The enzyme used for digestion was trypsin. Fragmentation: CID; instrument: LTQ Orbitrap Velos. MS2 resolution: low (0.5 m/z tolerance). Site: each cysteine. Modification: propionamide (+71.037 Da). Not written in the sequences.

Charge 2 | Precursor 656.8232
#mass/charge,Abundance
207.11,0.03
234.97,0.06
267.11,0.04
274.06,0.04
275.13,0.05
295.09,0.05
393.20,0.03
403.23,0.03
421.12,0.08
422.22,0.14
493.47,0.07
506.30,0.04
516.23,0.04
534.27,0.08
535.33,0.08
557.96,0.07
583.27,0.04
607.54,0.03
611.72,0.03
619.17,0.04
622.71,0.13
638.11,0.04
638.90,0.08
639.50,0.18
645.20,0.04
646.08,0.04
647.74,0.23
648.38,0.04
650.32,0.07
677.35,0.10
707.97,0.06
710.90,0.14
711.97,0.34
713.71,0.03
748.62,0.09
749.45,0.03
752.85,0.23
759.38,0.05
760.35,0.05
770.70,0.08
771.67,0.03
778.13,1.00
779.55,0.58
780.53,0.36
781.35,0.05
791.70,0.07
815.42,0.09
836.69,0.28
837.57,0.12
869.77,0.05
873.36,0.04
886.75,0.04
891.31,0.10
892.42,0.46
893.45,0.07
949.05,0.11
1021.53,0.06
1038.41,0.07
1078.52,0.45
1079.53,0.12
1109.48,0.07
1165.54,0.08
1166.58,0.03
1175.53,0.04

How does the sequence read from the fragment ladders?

In neutral form, the 2+ precursor at m/z 656.8232 has a mass of 1311.632 Da.

y ions read from the C-terminal end; the starting point is water plus a proton (19.018):
y ion 275.13: +256.11 = possibly K/Q + K/Q
y ion 422.22: +147.09 = F
y ion 535.33: +113.11 = L/I
y ion 650.32: +114.99 = D
y ion 779.55: +129.23 = E
y ion 892.42: +112.87 = L/I
y ion 1021.53: +129.11 = E
y ion 1078.52: +56.99 = G
y ion 1165.54: +87.02 = S
Going from the last y ion to the whole peptide (MH+): 147.10 = F

Stepping through the b ions from the N-terminus, beginning from a proton (1.007):
b2 234.97: +233.96 = a gap consistent with A + Y, or F + S, or H + P, or M(+15.99) + S
b ion 421.12: +186.15 = a gap consistent with W, or A + D, or E + G, or S + V
b ion 534.27: +113.15 = L/I
b ion 778.13: +243.86 = a gap consistent with D + E, or F + P, or L/I + M, or M(+15.99) + P
b ion 891.31: +113.18 = L/I
b ion 1038.41: +147.10 = F
b ion 1109.48: +71.07 = A
Last b ion to MH+ minus water: 185.15 = a gap consistent with A + N, or G + K/Q

Putting the steps together: FSGELEDLFA<185.15>. This is not a full sequence. L stands for leucine or isoleucine, which have the same mass.

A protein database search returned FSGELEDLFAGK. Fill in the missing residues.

- GK: calculated 185.116, observed 185.15
Its calculated mass is 1311.635 Da, and the precursor gives 1311.632.

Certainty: secure, 99%
Annotation: 207.11 a(2), 234.97 b(2), 274.06 b(3)-H2O, 275.13 y(3), 393.20 a(4), 403.23 b(4)-H2O, 421.12 b(4), 422.22 y(4), 506.30 a(5), 516.23 b(5)-H2O, 534.27 b(5), 535.33 y(5), 583.27 y(11)²⁺, 645.20 b(6)-H2O, 647.74 p-H2O²⁺, 650.32 y(6), 760.35 b(7)-H2O, 778.13 b(7), 779.55 y(7), 780.53 y(7) M+1, 873.36 b(8)-H2O, 891.31 b(8), 892.42 y(8), 893.45 y(8) M+1, 1021.53 y(9), 1038.41 b(9), 1078.52 y(10), 1079.53 y(10) M+1, 1109.48 b(10), 1165.54 y(11)